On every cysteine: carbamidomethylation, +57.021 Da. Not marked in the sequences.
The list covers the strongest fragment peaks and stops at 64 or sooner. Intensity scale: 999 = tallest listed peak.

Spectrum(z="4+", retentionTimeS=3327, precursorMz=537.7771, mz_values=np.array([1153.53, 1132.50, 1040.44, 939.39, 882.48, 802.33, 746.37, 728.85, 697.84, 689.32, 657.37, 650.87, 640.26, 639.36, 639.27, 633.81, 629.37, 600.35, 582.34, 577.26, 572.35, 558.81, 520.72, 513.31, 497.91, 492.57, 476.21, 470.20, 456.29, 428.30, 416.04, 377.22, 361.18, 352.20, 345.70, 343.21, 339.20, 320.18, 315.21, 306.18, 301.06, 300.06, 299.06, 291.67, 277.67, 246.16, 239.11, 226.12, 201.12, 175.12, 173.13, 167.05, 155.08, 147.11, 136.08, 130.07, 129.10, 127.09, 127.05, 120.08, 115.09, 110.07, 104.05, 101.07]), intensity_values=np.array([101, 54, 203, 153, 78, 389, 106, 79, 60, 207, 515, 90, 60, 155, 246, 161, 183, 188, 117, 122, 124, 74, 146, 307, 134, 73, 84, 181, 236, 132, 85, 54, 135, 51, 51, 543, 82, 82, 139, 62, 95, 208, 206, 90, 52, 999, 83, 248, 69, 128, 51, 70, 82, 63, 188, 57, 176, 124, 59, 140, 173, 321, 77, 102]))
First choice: RSVIGSGPQLLTHYYDDAR (prob. 99%)
Share of listed intensity explained: 78%
Bonds covered: 16 of 18
Matched peaks: Imm-Q at 101.07; Imm-H at 110.07; int. GP-CO at 127.09; Imm-Y at 136.08; int. GP at 155.08; y1+ at 175.12; int. PQ at 226.12; int. TH at 239.11; y2+ at 246.16; b6-H2O++ at 291.67; a3+ at 315.21; b7-H2O++ at 320.18; int. PQL at 339.20; b3+ at 343.21; int. LTH at 352.20; y3+ at 361.18; a4+ at 428.30; b4+ at 456.29; y7++ at 470.20; y4+ at 476.21; y12+++ at 497.91; b5+ at 513.31; y8++ at 520.72; a6+ at 572.35; y9++ at 577.26; b6-H2O+ at 582.34; b6+ at 600.35; a7+ at 629.37; y10++ at 633.81; y5+ at 639.27; b7-H2O+ at 639.36; b7+ at 657.37; y11-NH3++ at 689.32; y11++ at 697.84; y12++ at 746.37; y6+ at 802.33; b9+ at 882.48; y7+ at 939.39; y8+ at 1040.44; y9+ at 1153.53

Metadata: The sample derives from Homo sapiens. Sample details: material: ejaculated spermatozoa. Proteolysis: trypsin. Acquired with HCD fragmentation.